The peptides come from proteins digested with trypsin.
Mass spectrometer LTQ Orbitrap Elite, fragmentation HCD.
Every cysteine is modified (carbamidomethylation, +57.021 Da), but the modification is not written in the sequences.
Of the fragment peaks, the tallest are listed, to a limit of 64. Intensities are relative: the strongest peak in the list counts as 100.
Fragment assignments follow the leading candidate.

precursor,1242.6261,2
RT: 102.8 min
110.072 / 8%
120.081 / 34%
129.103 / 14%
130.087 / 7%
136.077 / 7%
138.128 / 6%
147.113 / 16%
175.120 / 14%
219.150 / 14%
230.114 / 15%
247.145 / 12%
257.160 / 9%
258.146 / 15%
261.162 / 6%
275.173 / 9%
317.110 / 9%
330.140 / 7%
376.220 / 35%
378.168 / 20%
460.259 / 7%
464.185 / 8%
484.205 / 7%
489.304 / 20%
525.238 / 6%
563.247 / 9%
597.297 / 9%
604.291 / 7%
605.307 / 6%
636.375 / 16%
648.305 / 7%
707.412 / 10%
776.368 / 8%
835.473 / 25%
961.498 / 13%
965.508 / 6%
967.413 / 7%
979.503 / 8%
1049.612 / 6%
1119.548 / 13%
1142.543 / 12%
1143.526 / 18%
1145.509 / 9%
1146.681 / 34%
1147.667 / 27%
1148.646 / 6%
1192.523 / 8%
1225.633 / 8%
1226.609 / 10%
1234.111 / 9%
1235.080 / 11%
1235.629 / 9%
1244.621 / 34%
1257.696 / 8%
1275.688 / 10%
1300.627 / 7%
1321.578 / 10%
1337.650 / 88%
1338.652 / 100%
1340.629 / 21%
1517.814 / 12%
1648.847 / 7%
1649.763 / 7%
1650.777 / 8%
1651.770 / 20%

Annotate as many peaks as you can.
- imm(F), 120.081
- y1-H2O, 129.103
- y1-NH3, 130.087
- y1, 147.113
- a2, 219.150
- b2, 247.145
- y2-H2O, 257.160
- y2-NH3, 258.146
- y2, 275.173
- internal-SND, 317.110
- y3, 376.220
- y4, 489.304
- b5, 563.247
- y5, 636.375
- y6, 707.412
- y8, 835.473
- y17^2, 961.498
- b8, 967.413
- y10, 1049.612
- y20^2, 1119.548
- b10-NH3, 1192.523
- p-NH3^2, 1234.111
- y12-H2O, 1257.696
- y12, 1275.688
- b11-NH3, 1321.578
- y14, 1517.814
- b14, 1649.763
- b14 iso1, 1650.777

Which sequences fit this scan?
FVSNDFQENKEPTIGAAFLTQK (very high)

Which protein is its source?
Rab family GTPase (VPS21, Q59X89), residues 30 to 51.

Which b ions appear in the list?
b2, b5, b8 and b14.